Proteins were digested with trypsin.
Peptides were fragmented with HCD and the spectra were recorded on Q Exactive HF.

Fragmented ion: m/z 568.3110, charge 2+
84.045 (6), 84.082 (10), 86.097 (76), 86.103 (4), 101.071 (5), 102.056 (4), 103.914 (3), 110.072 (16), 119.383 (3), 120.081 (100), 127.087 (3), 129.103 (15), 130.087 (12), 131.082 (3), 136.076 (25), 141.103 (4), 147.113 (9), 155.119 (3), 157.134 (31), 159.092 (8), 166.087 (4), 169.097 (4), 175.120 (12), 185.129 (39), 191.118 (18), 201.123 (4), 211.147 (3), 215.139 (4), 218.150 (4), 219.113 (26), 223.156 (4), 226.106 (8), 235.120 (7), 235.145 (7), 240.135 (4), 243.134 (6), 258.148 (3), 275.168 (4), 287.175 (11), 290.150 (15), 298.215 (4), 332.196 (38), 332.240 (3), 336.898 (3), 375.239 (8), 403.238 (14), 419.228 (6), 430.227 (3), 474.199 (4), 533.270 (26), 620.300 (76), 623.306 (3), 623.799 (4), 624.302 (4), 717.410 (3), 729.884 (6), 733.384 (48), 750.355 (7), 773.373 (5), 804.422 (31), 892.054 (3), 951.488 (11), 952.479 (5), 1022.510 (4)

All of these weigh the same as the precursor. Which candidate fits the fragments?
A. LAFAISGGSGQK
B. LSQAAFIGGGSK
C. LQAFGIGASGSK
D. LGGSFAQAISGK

A (LAFAISGGSGQK).

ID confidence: 99%
Assigned peaks: immonium Q-NH3 = 84.045 | immonium K-NH3 = 84.082 | immonium L/I = 86.097 | immonium Q = 101.071 | immonium F = 120.081 | y(1)-H2O = 129.103 | y(1)-NH3 = 130.087 | y(1) = 147.113 | a(2) = 157.134 | b(2) = 185.129 | int. AF-CO = 191.118 | int. IS = 201.123 | int. AF = 219.113 | y(2)-NH3 = 258.148 | y(2) = 275.168 | int. AFA = 290.150 | b(3) = 332.196 | a(4) = 375.239 | b(4) = 403.238 | y(4) = 419.228 | y(6) = 533.270 | y(7) = 620.300 | y(8) = 733.384 | b(9) = 804.422 | y(10) = 951.488 | y(11) = 1022.510